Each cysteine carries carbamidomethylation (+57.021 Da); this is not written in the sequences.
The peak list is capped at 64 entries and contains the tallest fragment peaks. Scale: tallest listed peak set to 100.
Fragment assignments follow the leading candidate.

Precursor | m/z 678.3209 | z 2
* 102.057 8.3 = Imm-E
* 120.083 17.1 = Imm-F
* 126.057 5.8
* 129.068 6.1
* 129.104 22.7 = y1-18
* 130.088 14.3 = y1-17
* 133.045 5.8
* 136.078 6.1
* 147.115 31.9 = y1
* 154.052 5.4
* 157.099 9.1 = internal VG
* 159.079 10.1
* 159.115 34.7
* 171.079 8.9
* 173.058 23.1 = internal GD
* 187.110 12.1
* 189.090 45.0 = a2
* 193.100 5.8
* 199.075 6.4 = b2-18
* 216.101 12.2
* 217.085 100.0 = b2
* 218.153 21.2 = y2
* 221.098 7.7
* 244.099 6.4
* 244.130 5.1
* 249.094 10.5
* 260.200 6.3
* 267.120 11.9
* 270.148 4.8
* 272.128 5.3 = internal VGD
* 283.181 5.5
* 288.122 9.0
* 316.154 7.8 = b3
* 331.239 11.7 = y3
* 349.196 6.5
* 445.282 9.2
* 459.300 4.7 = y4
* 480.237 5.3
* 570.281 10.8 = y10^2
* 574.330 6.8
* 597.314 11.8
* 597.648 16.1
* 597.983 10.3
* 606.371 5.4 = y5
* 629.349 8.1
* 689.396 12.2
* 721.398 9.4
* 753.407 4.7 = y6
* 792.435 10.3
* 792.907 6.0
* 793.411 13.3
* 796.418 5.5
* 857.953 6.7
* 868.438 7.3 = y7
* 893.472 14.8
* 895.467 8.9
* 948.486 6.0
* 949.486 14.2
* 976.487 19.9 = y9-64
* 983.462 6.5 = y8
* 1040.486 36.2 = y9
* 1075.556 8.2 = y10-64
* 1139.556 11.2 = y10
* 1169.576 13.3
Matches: {"SEVGDDM[+15.9949]FQLAK": "99%"}
Chemical formula: C57H90N14O22S | Precursor mass error: +14.6 ppm | From protein: Asparagine--tRNA ligase (asnS, A0AAW8RH71) | Protein's organism: Carnobacterium divergens | Measured neutral mass: 1354.627 Da
Apparently also in the isolation window: M[+15.9949]TALRPPTNDEAFEGQIK/3 at m/z 678.68, with b2 (249.094), y2 (260.200), y4 (445.282), y5 (574.330), y6 (721.398), y7 (792.435)

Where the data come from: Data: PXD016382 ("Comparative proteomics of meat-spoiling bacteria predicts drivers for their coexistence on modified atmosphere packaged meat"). Recorded for this sample: material: bacterial cells; medium: meat simulation medium; time: exponential growth phase. The proteins underwent trypsin digestion. Acquired on Q Exactive HF-X with HCD.